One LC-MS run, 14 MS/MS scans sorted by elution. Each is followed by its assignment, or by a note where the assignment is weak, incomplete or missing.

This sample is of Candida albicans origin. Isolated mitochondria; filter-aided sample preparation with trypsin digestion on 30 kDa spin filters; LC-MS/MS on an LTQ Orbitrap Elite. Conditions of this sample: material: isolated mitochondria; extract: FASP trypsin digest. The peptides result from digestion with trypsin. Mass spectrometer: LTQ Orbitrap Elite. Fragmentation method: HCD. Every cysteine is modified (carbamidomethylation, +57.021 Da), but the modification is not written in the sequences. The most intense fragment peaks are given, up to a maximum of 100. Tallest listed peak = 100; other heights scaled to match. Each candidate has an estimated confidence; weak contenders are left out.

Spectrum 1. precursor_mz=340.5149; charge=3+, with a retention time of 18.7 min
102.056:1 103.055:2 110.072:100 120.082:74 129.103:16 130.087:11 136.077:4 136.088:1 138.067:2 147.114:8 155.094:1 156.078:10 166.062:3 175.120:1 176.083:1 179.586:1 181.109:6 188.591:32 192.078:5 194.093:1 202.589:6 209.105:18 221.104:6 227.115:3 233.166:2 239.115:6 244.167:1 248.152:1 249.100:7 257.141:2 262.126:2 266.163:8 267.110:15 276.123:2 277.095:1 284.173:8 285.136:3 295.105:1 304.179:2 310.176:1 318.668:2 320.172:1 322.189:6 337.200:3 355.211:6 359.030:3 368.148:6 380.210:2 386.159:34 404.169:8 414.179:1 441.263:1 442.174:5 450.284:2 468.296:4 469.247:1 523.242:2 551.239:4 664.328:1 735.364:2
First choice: HEHFLAHK with an M+1 precursor
Match confidence: 0.99
Close rivals: none found
Chemical formula: C47H67N15O11; Calculated mass: 1017.5144 Da; Organism: Candida albicans
Peak assignments: y1+ at 147.11; y2+ at 284.17; y3+ at 355.21; y4+ at 468.30; b2+ at 267.11; b3+ at 404.17; b3++ at 202.59; b4+ at 551.24; b4++ at 276.12; b5+ at 664.33; b6+ at 735.36; y1-H2O+ at 129.10; y1-NH3+ at 130.09; y2-H2O+ at 266.16; y3-H2O+ at 337.20; y4-H2O+ at 450.28; b2-H2O+ at 249.10; b3-H2O+ at 386.16; a2+ at 239.12; a4+ at 523.24; internal-AH-CO at 181.11; internal-AH at 209.11; internal-HF-CO at 257.14; internal-HF at 285.14; internal-LAH at 322.19; internal-EHF at 414.18; E immonium at 102.06; H immonium at 110.07; F immonium at 120.08

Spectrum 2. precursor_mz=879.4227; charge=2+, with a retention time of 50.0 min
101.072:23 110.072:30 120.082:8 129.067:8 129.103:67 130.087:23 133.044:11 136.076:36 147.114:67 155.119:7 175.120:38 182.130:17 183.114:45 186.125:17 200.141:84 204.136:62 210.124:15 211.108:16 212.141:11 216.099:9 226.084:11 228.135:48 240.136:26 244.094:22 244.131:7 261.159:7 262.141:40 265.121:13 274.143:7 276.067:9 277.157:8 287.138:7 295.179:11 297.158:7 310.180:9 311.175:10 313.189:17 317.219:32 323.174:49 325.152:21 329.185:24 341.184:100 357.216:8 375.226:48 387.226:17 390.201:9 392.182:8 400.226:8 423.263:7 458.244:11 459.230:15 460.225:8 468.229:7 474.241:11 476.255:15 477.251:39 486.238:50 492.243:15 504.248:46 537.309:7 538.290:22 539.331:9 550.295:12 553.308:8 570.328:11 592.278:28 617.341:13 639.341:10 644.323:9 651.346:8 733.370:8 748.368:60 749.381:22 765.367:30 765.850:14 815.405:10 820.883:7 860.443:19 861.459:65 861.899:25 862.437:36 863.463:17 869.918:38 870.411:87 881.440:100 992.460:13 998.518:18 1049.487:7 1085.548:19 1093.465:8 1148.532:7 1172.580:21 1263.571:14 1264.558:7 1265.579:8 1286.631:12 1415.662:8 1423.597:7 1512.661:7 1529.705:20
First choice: QVNENSSHLGVDCLGK with an M+1 precursor
Match confidence: 0.98
Close rivals: none found
Chemical formula: C71H117N23O27S; Calculated mass: 1755.8210 Da; Organism: Candida albicans
Peak assignments: y1+ at 147.11; y2+ at 204.14; y3+ at 317.22; y4+ at 477.25; y5+ at 592.28; y7+ at 748.37; y8+ at 861.46; y9+ at 998.52; y10+ at 1085.55; y11+ at 1172.58; y12+ at 1286.63; y13+ at 1415.66; y14+ at 1529.71; y14++ at 765.37; b2+ at 228.14; y1-H2O+ at 129.10; y1-NH3+ at 130.09; y2-H2O+ at 186.13; y4-NH3+ at 460.23; y14-NH3+ at 1512.66; b2-H2O+ at 210.12; b2-NH3+ at 211.11; b3-NH3+ at 325.15; b9-NH3+ at 992.46; b10-NH3+ at 1049.49; b11-NH3+ at 1148.53; b12-NH3+ at 1263.57; b13-NH3+ at 1423.60; a1+ at 101.07; a2+ at 200.14; p-H2O++ at 869.92; p-NH3++ at 870.41; internal-NE-CO at 216.10; internal-NE-H2O at 226.08; internal-NE at 244.09; internal-DC at 276.07; H immonium at 110.07; C(cam) immonium at 133.04

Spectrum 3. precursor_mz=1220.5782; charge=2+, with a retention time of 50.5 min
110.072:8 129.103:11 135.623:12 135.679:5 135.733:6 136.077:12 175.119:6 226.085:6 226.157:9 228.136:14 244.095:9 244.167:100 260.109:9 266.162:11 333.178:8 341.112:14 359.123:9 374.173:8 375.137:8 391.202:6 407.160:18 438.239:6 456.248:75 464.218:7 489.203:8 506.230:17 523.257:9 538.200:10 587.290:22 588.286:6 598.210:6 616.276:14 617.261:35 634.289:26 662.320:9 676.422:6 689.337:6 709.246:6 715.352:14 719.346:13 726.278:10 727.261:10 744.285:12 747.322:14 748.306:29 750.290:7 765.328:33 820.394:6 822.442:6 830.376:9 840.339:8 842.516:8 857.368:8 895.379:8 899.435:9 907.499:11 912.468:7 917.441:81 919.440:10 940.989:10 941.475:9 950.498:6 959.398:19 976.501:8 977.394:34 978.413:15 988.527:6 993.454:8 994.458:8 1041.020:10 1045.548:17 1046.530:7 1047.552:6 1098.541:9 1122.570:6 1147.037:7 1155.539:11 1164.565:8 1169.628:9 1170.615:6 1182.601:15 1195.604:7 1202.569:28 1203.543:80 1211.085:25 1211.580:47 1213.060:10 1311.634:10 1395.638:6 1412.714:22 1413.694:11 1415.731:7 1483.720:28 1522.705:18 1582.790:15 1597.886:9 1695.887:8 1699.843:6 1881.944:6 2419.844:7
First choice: ENDEAGGALVATEHKPTGPTMGEK with an M+1 precursor
Match confidence: 0.99
Close rivals: none found
Chemical formula: C101H163N29O39S; Calculated mass: 2438.1384 Da; Organism: Candida albicans
Peak assignments: y3+ at 333.18; y4+ at 464.22; y6+ at 662.32; y7+ at 719.35; y8+ at 820.39; y9+ at 917.44; y10+ at 1045.55; y11+ at 1182.60; y12+ at 1311.63; y14+ at 1483.72; y15+ at 1582.79; y16+ at 1695.89; y18++ at 912.47; y19++ at 940.99; y20++ at 976.50; y21++ at 1041.02; y22++ at 1098.54; y23++ at 1155.54; b2+ at 244.10; b3+ at 359.12; b8+ at 744.29; b9+ at 857.37; b15+ at 1522.71; b23++ at 1147.04; y1-H2O+ at 129.10; y9-H2O+ at 899.44; y11-H2O+ at 1164.57; y13-NH3+ at 1395.64; b2-H2O+ at 226.09; b3-H2O+ at 341.11; b6-H2O+ at 598.21; b8-H2O+ at 726.28; b8-NH3+ at 727.26; b9-NH3+ at 840.34; p-H2O++ at 1211.09; p-NH3++ at 1211.58; H immonium at 110.07

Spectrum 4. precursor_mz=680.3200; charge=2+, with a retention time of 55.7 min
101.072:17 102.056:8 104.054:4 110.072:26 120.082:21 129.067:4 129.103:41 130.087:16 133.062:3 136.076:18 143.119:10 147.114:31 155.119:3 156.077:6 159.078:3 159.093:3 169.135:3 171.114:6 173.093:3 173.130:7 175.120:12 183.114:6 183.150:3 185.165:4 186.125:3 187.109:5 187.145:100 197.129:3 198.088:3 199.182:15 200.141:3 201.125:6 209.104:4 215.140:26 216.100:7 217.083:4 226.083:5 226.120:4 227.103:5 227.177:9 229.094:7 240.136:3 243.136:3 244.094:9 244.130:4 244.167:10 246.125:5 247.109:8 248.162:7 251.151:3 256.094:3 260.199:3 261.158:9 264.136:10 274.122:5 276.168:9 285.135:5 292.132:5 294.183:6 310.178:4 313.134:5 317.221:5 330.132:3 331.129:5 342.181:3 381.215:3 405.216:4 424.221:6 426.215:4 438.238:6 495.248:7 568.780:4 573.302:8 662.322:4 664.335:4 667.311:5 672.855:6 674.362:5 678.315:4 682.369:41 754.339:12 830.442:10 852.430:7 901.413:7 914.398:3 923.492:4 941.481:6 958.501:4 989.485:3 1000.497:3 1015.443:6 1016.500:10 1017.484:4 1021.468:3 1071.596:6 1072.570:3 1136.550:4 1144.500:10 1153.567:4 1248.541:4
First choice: TLENFSNEYNK with an M+1 precursor
Match confidence: 0.99
Close rivals: none found
Chemical formula: C59H87N15O22; Calculated mass: 1357.6150 Da; Organism: Candida albicans
Peak assignments: y1+ at 147.11; y2+ at 261.16; y3+ at 424.22; y5+ at 667.31; y6+ at 754.34; y7+ at 901.41; y8+ at 1015.44; y9+ at 1144.50; b2+ at 215.14; y1-H2O+ at 129.10; y1-NH3+ at 130.09; y2-NH3+ at 244.13; b2-H2O+ at 197.13; a2+ at 187.15; internal-SNE at 331.13; E immonium at 102.06; F immonium at 120.08; Y immonium at 136.08

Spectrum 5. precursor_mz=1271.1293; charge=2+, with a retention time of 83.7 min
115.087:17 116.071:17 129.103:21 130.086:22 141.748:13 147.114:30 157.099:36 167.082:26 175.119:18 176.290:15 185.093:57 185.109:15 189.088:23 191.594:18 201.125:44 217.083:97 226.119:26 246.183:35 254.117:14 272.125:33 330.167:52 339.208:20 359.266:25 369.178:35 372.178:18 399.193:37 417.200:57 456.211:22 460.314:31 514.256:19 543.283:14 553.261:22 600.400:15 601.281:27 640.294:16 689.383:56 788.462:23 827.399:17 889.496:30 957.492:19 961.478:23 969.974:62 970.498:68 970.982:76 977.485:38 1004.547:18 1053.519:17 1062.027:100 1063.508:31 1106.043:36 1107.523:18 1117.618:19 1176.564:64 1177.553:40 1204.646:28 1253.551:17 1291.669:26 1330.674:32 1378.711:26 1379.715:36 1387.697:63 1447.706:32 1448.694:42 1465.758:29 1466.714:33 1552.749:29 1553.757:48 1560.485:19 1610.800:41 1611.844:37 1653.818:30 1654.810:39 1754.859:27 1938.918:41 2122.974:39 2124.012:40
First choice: SELSPSPSTTSSSSSLDTVNDTLVK with an M+2 precursor
Match confidence: 0.99
Close rivals: none found
Chemical formula: C104H175N27O46; Calculated mass: 2538.2185 Da; Organism: Candida albicans
Peak assignments: y1+ at 147.11; y2+ at 246.18; y3+ at 359.27; y4+ at 460.31; y6+ at 689.38; y7+ at 788.46; y8+ at 889.50; y10+ at 1117.62; y11+ at 1204.65; y12+ at 1291.67; y13+ at 1378.71; y14+ at 1465.76; y15+ at 1552.75; y16+ at 1653.82; y16++ at 827.40; y17+ at 1754.86; y19+ at 1938.92; y19++ at 969.97; y21++ at 1062.03; b2+ at 217.08; b3+ at 330.17; b4+ at 417.20; b5+ at 514.26; b6+ at 601.28; y1-H2O+ at 129.10; y1-NH3+ at 130.09; y14-H2O+ at 1447.71; y14-NH3+ at 1448.69; y19-NH3++ at 961.48; y21-NH3++ at 1053.52; b4-H2O+ at 399.19; a2+ at 189.09; internal-SP-CO at 157.10; internal-SP-H2O at 167.08; internal-SP at 185.09; internal-LS at 201.13; internal-SPS at 272.13; internal-SPSP at 369.18; y13+ iso1 at 1379.72; y15+ iso1 at 1553.76; y16+ iso1 at 1654.81

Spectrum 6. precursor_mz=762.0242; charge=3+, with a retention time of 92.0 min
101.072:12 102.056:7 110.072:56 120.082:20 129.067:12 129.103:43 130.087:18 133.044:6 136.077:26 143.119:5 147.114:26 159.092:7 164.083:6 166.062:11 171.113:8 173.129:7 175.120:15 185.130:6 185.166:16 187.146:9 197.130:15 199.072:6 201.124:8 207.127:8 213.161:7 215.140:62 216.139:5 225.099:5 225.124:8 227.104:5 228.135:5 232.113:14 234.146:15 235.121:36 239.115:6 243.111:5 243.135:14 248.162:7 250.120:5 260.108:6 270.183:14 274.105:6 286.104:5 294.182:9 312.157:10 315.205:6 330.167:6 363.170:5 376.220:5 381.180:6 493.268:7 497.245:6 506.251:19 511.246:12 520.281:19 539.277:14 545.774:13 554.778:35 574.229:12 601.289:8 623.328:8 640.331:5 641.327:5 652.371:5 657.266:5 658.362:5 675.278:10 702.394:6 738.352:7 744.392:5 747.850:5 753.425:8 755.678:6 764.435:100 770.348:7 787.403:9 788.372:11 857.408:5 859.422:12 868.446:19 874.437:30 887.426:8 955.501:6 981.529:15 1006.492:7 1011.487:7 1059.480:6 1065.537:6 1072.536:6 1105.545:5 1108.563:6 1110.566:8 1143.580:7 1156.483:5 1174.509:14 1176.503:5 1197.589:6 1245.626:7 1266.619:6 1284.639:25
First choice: N[Deamidated]GTYHTIVGDDPHSFFTGTSK with an M+2 precursor
Match confidence: 0.90
Close rivals: none found
Chemical formula: C101H144N26O35; Calculated mass: 2281.0287 Da; Organism: Candida albicans
Peak assignments: y1+ at 147.11; y2+ at 234.15; y5+ at 493.27; y6+ at 640.33; y7+ at 787.40; y8+ at 874.44; y9+ at 1011.49; y9++ at 506.25; y10++ at 554.78; y14++ at 747.85; b3+ at 274.11; b5+ at 574.23; b6+ at 675.28; b8+ at 887.43; b10+ at 1059.48; b11+ at 1174.51; y1-H2O+ at 129.10; y1-NH3+ at 130.09; y2-H2O+ at 216.14; y6-NH3++ at 312.16; y8-NH3+ at 857.41; y9-H2O++ at 497.25; y10-H2O++ at 545.77; b6-H2O+ at 657.27; b7-H2O+ at 770.35; p-NH3+++ at 755.68; internal-IVG at 270.18; H immonium at 110.07; F immonium at 120.08; Y immonium at 136.08

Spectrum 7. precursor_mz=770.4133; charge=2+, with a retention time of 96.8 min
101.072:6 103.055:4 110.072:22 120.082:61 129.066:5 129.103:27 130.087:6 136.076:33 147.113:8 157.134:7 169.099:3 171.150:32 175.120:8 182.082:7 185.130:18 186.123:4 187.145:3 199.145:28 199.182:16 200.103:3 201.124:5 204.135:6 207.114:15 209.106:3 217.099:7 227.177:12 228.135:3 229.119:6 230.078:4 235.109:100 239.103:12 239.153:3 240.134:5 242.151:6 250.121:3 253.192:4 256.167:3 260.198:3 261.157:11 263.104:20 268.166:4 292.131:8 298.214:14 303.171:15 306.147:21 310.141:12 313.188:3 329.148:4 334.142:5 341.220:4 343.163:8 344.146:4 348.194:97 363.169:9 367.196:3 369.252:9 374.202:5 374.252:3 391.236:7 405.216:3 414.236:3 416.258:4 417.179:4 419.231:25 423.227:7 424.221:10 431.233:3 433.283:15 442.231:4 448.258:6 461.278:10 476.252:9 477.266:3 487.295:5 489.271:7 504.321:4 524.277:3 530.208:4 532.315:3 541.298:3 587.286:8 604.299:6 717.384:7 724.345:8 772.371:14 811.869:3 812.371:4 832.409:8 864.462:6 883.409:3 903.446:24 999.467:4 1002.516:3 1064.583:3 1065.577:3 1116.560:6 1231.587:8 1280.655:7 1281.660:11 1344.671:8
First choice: KQSESLGSIIFGDR with an M+3 precursor
Match confidence: 0.65
Close rivals: none found
Peak assignments: y1+ at 175.12; y8+ at 864.46; y10+ at 1064.58; y12+ at 1280.66; y8-NH3++ at 424.22; y10-NH3++ at 524.28; b2-H2O+ at 239.15; b2-NH3+ at 240.13; Q immonium at 101.07; F immonium at 120.08; y10+ iso1 at 1065.58; y12+ iso1 at 1281.66

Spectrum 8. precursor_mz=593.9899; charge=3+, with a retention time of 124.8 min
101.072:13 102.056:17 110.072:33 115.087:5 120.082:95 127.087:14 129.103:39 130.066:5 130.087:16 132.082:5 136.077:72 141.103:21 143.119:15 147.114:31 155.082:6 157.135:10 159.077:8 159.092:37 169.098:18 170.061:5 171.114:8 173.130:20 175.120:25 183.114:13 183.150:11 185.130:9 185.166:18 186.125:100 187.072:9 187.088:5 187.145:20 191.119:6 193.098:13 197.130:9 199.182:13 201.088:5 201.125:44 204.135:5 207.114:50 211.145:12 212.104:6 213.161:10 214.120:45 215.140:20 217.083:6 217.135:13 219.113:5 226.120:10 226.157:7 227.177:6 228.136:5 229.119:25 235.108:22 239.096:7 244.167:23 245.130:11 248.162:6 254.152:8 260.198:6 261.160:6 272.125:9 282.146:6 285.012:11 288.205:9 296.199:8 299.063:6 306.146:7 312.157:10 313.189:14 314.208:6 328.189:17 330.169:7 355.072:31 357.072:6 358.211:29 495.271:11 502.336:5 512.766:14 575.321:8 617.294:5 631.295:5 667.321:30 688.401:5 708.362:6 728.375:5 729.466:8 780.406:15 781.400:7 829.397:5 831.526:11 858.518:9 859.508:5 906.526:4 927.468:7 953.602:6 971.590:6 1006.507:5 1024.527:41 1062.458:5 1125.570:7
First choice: NVVLDLTPFLGDHPGGK with an M+1 precursor
Match confidence: 0.99
Close rivals: none found
Chemical formula: C81H127N21O24; Calculated mass: 1777.9363 Da; Organism: Candida albicans
Peak assignments: y1+ at 147.11; y2+ at 204.14; y3+ at 261.16; y4+ at 358.21; y5+ at 495.27; y7+ at 667.32; y8+ at 780.41; y9+ at 927.47; y10+ at 1024.53; y10++ at 512.77; y11+ at 1125.57; b2+ at 214.12; b3+ at 313.19; y1-H2O+ at 129.10; y1-NH3+ at 130.09; y10-H2O+ at 1006.51; a2+ at 186.13; internal-PGG at 212.10; internal-DLT-H2O at 312.16; internal-VLD at 328.19; internal-DLT at 330.17; H immonium at 110.07; F immonium at 120.08

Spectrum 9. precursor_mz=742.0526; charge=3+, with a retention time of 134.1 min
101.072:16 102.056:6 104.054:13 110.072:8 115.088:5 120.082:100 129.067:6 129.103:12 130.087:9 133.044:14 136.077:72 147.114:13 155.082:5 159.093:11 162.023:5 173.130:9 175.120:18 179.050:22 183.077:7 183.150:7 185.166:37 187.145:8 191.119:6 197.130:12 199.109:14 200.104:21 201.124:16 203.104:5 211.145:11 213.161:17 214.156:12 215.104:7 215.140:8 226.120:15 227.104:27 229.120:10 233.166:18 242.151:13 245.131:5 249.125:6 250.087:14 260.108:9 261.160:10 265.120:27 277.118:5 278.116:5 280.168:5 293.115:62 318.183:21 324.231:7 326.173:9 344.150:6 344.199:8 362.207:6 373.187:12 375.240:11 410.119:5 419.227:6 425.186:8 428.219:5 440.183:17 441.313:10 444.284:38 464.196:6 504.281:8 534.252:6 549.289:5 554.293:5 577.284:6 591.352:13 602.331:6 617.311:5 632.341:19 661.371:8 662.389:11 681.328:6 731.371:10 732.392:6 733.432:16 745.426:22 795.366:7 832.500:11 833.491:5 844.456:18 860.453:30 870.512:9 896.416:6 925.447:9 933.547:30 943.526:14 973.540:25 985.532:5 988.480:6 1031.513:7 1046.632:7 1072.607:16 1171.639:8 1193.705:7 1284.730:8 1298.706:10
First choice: VLSSNFYNPEVLDIQESLR with an M+1 precursor
Match confidence: 0.98
Close rivals: none found
Chemical formula: C99H155N25O33; Calculated mass: 2222.1219 Da; Organism: Candida albicans
Peak assignments: y1+ at 175.12; y3+ at 375.24; y4+ at 504.28; y5+ at 632.34; y6+ at 745.43; y7+ at 860.45; y8+ at 973.54; y9+ at 1072.61; y11+ at 1298.71; b2+ at 213.16; b8+ at 925.45; a2+ at 185.17; internal-PEV at 326.17; internal-NFY at 425.19; Q immonium at 101.07; E immonium at 102.06; F immonium at 120.08; Y immonium at 136.08

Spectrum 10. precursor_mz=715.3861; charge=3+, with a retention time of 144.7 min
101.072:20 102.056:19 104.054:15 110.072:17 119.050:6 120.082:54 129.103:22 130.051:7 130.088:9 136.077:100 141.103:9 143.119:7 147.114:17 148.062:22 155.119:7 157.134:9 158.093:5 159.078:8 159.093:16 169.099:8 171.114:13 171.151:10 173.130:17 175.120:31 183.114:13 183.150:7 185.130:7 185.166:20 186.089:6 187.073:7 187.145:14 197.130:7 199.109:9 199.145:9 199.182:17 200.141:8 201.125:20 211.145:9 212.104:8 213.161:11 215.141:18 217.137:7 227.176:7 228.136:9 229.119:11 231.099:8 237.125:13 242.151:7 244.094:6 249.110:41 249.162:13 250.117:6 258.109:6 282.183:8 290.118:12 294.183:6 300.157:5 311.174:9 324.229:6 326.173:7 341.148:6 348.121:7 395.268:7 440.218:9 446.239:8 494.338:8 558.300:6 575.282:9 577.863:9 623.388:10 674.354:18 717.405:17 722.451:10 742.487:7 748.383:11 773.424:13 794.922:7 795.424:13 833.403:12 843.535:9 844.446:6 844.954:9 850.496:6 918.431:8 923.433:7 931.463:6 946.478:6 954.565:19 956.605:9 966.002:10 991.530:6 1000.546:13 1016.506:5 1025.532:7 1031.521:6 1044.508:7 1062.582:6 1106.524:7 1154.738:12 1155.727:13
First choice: LTNQVNPEILGGLVVEVGDR + a sodium ion in place of a proton (+21.982 Da) (site open)
Match confidence: 0.90
Close rivals: none found
Organism: Candida albicans
Peak assignments: y1+ at 175.12; y4+ at 446.24; y5+ at 575.28; y6+ at 674.35; y7+ at 773.42; y10+ at 1000.55; y15++ at 794.92; y16++ at 844.45; b2+ at 215.14; b8+ at 918.43; b9+ at 1031.52; y1-NH3+ at 158.09; b2-H2O+ at 197.13; b3-H2O+ at 311.17; b4-NH3+ at 440.22; a2+ at 187.15; Q immonium at 101.07; E immonium at 102.06; y16++ iso1 at 844.95

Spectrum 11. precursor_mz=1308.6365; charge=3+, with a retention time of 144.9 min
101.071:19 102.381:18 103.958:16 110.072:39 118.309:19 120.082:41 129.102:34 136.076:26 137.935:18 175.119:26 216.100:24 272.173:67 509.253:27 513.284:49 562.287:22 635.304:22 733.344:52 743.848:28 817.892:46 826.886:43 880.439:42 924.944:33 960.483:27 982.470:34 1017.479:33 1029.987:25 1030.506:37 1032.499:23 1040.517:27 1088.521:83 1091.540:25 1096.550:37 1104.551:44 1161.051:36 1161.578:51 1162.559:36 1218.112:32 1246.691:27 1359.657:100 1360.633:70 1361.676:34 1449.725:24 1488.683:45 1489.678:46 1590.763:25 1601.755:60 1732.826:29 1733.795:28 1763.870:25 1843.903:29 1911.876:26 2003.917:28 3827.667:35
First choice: RLQDYGFHAPTMSFPVAGTLMIEPTESENLGELDR with an M+2 precursor
Match confidence: 0.90
Close rivals: none found
Chemical formula: C172H265N45O56S2; Calculated mass: 3920.8713 Da; Organism: Candida albicans
Peak assignments: y1+ at 175.12; y9+ at 1032.50; y12+ at 1359.66; y13+ at 1488.68; y14+ at 1601.76; y15+ at 1732.83; b4+ at 513.28; b7+ at 880.44; b8+ at 1017.48; b8++ at 509.25; b9+ at 1088.52; b21++ at 1161.05; y25-NH3++ at 1360.63; b11-NH3++ at 635.30; b13-H2O++ at 743.85; b19-H2O++ at 1029.99; b19-NH3++ at 1030.51; Q immonium at 101.07; H immonium at 110.07; F immonium at 120.08; Y immonium at 136.08; y13+ iso1 at 1489.68

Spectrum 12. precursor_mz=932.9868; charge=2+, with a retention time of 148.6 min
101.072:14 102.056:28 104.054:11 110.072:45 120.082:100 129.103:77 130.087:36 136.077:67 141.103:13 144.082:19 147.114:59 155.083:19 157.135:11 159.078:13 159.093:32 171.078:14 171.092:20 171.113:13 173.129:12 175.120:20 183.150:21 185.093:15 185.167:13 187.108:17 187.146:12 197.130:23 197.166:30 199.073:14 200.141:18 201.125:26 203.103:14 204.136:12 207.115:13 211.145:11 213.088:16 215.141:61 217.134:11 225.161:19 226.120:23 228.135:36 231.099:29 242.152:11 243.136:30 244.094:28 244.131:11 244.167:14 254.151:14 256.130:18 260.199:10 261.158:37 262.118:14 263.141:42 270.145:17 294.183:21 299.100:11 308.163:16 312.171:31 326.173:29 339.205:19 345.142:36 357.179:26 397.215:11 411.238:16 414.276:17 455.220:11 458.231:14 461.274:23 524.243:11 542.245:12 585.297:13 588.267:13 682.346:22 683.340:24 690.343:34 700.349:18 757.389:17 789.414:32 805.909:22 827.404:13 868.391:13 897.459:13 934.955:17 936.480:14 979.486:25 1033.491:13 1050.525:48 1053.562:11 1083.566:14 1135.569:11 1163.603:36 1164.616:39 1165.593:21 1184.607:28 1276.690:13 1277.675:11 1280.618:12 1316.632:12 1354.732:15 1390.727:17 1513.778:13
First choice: ELTENLINFVNDSINK with an M+2 precursor
Match confidence: 0.99
Close rivals: none found
Chemical formula: C81H131N21O29; Calculated mass: 1861.9422 Da; Organism: Candida albicans
Peak assignments: y1+ at 147.11; y2+ at 261.16; y4+ at 461.27; y6+ at 690.34; y7+ at 789.41; y8+ at 936.48; y9+ at 1050.53; y10+ at 1163.60; y11+ at 1276.69; y12+ at 1390.73; b2+ at 243.14; b6+ at 700.35; y1-H2O+ at 129.10; y1-NH3+ at 130.09; y2-NH3+ at 244.13; y9-NH3+ at 1033.49; b3-H2O+ at 326.17; b4-H2O+ at 455.22; b6-H2O+ at 682.35; a1+ at 102.06; a2+ at 215.14; internal-TEN at 345.14; internal-ENL at 357.18; F immonium at 120.08; y10+ iso1 at 1164.62

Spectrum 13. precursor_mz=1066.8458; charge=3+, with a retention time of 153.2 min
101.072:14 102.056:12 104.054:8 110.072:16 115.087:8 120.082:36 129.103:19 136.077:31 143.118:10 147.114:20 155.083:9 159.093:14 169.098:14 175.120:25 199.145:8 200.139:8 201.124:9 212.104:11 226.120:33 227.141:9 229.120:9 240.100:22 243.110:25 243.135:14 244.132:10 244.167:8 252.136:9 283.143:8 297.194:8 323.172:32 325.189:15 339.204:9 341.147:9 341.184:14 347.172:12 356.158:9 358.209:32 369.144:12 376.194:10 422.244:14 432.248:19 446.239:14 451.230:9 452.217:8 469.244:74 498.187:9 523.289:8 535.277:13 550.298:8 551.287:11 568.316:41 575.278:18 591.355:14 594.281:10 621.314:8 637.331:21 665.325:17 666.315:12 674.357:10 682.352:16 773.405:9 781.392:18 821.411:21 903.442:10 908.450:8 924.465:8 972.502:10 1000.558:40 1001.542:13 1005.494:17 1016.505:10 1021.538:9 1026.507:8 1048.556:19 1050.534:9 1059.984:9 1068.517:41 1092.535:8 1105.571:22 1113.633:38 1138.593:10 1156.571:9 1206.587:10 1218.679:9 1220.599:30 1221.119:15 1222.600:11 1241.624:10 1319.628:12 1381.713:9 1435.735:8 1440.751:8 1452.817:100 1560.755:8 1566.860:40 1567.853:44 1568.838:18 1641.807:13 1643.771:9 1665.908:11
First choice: EQEEVVSN[Deamidated]DIHMLLFGDPQINGNWPSTK
Match confidence: 0.35
Close rivals: EQEEVVSNDIHMLLFGDPQINGNWPSTK with an M+1 precursor (0.10)
Peak assignments, assuming the first: y1+ at 147.11; y4+ at 432.25; y8+ at 903.44; y8++ at 452.22; y9+ at 1016.51; y11+ at 1241.62; y11++ at 621.31; y14+ at 1560.76; y1-H2O+ at 129.10; y3-H2O++ at 159.09; b2-H2O+ at 240.10; b3-H2O+ at 369.14; b4-H2O+ at 498.19; a1+ at 102.06; Q immonium at 101.07; M immonium at 104.05; H immonium at 110.07; F immonium at 120.08

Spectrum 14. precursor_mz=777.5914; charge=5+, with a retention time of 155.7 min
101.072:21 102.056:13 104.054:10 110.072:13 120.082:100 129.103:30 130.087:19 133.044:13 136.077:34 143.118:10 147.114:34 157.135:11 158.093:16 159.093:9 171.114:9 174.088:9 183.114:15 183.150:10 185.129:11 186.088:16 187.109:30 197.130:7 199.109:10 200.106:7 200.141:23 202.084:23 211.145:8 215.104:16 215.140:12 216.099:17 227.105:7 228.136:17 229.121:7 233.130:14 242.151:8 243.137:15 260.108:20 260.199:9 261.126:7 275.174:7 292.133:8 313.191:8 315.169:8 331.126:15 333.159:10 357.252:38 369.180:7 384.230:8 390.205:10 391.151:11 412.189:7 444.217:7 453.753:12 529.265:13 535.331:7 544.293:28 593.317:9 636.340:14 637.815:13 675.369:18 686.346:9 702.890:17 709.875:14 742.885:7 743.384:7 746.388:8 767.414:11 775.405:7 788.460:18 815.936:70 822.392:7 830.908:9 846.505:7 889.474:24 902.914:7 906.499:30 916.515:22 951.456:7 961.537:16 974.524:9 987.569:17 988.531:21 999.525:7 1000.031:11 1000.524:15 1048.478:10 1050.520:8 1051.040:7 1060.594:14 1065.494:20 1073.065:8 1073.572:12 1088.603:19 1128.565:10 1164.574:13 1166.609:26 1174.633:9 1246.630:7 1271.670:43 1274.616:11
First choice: QVYQMVFDHLLDDGCIGIFPEGGSHDRPDLLPLK with an M+2 precursor
Match confidence: 0.80
Close rivals: Q[Deamidated]VYQMVFDHLLDDGCIGIFPEGGSHDRPDLLPLK with an M+1 precursor (0.05)
Organism: Candida albicans
Peak assignments, assuming the first: y1+ at 147.11; y2+ at 260.20; y3+ at 357.25; y13++ at 702.89; y14++ at 767.41; y15++ at 815.94; y15+++ at 544.29; y16++ at 889.47; y16+++ at 593.32; y18++ at 974.52; y31+++ at 1164.57; b2+ at 228.14; y1-H2O+ at 129.10; y1-NH3+ at 130.09; b14-H2O++ at 822.39; a1+ at 101.07; a2+ at 200.14; internal-GGS at 202.08; internal-EGGS at 331.13; E immonium at 102.06; M immonium at 104.05; H immonium at 110.07; F immonium at 120.08; C(cam) immonium at 133.04; Y immonium at 136.08